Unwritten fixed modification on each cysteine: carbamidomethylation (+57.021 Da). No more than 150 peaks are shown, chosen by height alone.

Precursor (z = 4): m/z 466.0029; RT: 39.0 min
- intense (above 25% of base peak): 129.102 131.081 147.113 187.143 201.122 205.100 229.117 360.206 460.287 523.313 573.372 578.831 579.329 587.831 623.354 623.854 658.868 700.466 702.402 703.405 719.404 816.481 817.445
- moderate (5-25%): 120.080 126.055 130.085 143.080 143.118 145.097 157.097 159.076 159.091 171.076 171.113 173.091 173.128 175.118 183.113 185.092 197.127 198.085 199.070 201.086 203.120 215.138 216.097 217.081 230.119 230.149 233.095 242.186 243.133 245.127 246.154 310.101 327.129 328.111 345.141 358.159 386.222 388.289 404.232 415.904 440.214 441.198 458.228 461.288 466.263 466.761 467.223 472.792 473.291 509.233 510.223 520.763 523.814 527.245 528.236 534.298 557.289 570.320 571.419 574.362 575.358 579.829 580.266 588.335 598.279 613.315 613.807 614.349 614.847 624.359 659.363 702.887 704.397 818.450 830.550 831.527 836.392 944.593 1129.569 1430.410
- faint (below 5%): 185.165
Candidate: QSELSAAETKLEGELKK (confidence 0.99)
Modifications: none
Theoretical neutral mass: 1859.9840 Da
Mass error: -0.8 ppm
Share of listed intensity explained: 45%
Cleavages seen: 12 of 16
Source protein: Structural maintenance of chromosomes protein 4 (smc-4, Q20060)
Residues: 1009-1025
Neutral mass: 1859.982 Da
Annotation: 129.102 [y1-H2O+] | 623.354 [y11++] | 702.402 [y13++] | 623.854 [y11++ iso1] | 523.313 [y9++] | 578.831 [y10-H2O++] | 587.831 [y10++] | 816.481 [y7+] | 579.329 [y10-H2O++ iso1] | 658.868 [y12++] | 147.113 [y1+] | 574.362 [y5+] | 588.335 [y10++ iso1] | 624.359 [y11++ iso2] | 440.214 [b4-H2O+] | 523.814 [y9++ iso1] | 130.085 [y1-NH3+] | 598.279 [b6-H2O+] | 527.245 [b5-H2O+] | 327.129 [b3-H2O+] | 472.792 [y8++] | 345.141 [b3+] | 199.070 [b2-NH3+] | 328.111 [b3-NH3+] | 388.289 [y3+] | 415.904 [y11+++] | 944.593 [y8+] | 441.198 [b4-NH3+] | 614.349 [y11-H2O++] | 528.236 [b5-NH3+] | 579.829 [y10-H2O++ iso2] | 473.291 [y8++ iso1] | 216.097 [b2+] | 198.085 [b2-H2O+] | 614.847 [y11-H2O++ iso1] | 458.228 [b4+]

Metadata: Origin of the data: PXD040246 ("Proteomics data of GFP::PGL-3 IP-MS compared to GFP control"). Source organism: Caenorhabditis elegans. Sample conditions: material: embryos; treatment: heat stress (26 °C); extract: GFP-Trap immunoprecipitation. The proteins were cleaved with trypsin. Acquisition details: instrument Orbitrap Exploris 480, fragmentation HCD.